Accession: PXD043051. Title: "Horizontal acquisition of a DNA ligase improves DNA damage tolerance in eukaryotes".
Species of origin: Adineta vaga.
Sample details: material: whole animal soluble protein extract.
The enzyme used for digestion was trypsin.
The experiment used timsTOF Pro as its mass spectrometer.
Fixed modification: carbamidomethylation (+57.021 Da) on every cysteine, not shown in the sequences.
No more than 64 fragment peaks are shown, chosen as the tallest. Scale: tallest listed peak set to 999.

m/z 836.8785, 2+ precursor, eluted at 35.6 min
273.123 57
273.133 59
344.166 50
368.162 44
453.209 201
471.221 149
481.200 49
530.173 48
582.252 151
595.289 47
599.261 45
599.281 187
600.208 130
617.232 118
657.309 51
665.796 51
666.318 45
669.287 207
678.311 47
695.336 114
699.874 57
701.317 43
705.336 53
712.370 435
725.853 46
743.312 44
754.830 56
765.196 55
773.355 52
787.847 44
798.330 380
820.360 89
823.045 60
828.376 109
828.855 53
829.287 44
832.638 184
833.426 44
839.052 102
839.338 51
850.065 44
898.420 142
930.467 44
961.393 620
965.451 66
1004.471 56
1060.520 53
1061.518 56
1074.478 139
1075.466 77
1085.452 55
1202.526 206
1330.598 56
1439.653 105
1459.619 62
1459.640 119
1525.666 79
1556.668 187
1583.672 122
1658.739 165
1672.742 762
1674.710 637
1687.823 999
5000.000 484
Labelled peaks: 273.123 -> y2-NH3, 453.209 -> y3, 471.221 -> b4, 481.200 -> y7(2+), 582.252 -> y4, 599.281 -> b5, 665.796 -> y10(2+), 669.287 -> y5, 695.336 -> b6-NH3, 712.370 -> b6, 798.330 -> y6, 961.393 -> y7, 1004.471 -> b8, 1074.478 -> y8, 1202.526 -> y9, 1330.598 -> y10, 1459.640 -> y11, 1556.668 -> y12-NH3, 1672.742 -> prec
Putative peptide: VNEQQIYESEYDR
Confidence in the match: 0.99
Other candidates: none
Matched intensity: 45%
Cleavages seen: 9 of 12
Measured neutral mass: 1671.742 Da